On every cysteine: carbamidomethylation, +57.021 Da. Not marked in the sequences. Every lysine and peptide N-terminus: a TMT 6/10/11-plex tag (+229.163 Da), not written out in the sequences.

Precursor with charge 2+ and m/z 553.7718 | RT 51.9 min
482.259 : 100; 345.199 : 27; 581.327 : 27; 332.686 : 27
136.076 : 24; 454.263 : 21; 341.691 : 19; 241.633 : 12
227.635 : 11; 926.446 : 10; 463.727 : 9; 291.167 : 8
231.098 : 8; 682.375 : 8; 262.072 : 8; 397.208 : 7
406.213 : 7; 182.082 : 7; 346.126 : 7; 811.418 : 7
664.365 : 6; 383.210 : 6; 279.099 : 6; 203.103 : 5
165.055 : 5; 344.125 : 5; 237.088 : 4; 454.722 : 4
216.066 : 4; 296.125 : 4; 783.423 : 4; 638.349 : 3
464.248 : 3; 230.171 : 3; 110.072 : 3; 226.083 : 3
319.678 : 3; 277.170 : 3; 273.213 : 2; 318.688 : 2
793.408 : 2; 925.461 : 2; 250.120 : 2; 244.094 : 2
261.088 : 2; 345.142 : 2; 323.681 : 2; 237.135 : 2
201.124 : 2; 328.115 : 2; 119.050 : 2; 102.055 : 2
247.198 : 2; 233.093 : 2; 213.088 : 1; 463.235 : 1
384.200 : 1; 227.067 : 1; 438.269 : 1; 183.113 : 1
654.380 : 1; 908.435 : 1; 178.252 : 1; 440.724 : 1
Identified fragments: 102.055 -> imm E | 110.072 -> imm H | 136.076 -> imm Y | 182.082 -> y1 | 183.113 -> internal VT-H2O | 201.124 -> internal VT | 203.103 -> internal TE-CO | 213.088 -> internal TE-H2O | 226.083 -> internal EN-H2O | 230.171 -> whole tag | 231.098 -> internal TE | 237.135 -> internal HV | 244.094 -> internal EN | 279.099 -> y2-NH3 | 296.125 -> y2 | 332.686 -> b4-H2O 2+ | 341.691 -> b4 2+ | 345.142 -> internal TEN | 345.199 -> b1 | 397.208 -> b5-H2O 2+ | 406.213 -> b5 2+ | 454.263 -> a2 | 454.722 -> b6-NH3 2+ | 463.235 -> b6 2+ | 464.248 -> b2-H2O | 482.259 -> b2 | 581.327 -> b3 | 654.380 -> a4 | 664.365 -> b4-H2O | 682.375 -> b4 | 783.423 -> a5 | 793.408 -> b5-H2O | 811.418 -> b5 | 908.435 -> b6-NH3 | 925.461 -> b6
Proposed peptides: {"DHVTENY": 0.98}
Calculated mass: 1105.5243 Da; Precursor mass error: +4.3 ppm; Bond coverage: 6 of 6; From protein: Hydrogen:quinone oxidoreductase (Dhaf_2742, B8FWF6); Location: 441-447; Organism: Desulfitobacterium hafniense; Neutral mass: 1105.529 Da; Residues whose order the peaks leave open: none

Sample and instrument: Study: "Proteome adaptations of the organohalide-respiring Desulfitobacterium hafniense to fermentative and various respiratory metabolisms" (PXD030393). This one is from Desulfitobacterium hafniense DCB-2. The peptides come from proteins digested with trypsin. Peptides were fragmented with HCD and the spectra were recorded on Orbitrap Fusion Lumos.